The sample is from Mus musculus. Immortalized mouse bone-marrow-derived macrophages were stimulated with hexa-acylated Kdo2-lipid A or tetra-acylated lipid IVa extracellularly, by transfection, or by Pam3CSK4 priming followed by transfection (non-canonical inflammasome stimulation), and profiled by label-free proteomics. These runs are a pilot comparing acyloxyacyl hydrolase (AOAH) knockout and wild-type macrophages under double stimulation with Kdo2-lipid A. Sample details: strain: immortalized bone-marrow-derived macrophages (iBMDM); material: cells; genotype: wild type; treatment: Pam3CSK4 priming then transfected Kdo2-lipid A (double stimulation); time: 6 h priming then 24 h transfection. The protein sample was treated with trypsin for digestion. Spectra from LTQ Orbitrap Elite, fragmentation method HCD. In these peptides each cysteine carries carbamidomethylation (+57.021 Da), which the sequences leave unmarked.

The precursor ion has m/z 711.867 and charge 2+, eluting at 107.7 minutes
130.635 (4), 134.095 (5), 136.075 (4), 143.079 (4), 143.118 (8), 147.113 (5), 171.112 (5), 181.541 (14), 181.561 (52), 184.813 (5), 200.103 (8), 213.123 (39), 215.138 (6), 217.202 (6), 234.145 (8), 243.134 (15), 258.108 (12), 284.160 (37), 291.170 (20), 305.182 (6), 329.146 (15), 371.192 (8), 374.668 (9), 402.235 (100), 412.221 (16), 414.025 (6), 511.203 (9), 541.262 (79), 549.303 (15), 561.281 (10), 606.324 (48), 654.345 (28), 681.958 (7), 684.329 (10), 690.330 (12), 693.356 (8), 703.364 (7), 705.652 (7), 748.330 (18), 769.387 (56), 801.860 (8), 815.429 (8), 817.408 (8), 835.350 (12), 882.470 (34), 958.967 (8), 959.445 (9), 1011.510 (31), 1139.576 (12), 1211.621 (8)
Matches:
* (+42.01)-AVAQELYGFPASK [99%]
PTMs: acetylation on the N-terminus | Calculated monoisotopic mass: 1421.7191 Da | Intensity explained: 70% | Backbone bonds with an ion: 11 of 12 | Organism: Mus musculus | Stretches of unproven order: A1-V2
Annotation:
* 136.075 = imm Y
* 143.118 = VA-CO internal
* 147.113 = y_1
* 171.112 = VA internal
* 200.103 = AQ internal
* 213.123 = b_2
* 215.138 = EL-CO internal
* 234.145 = y_2
* 243.134 = EL internal
* 258.108 = QE internal
* 284.160 = b_3
* 305.182 = y_3
* 329.146 = AQE internal
* 371.192 = QEL internal
* 402.235 = y_4
* 412.221 = b_4
* 541.262 = b_5
* 549.303 = y_5
* 561.281 = y_10-H2O(2+)
* 606.324 = y_6
* 654.345 = b_6
* 769.387 = y_7
* 817.408 = b_7
* 882.470 = y_8
* 1011.510 = y_9
* 1139.576 = y_10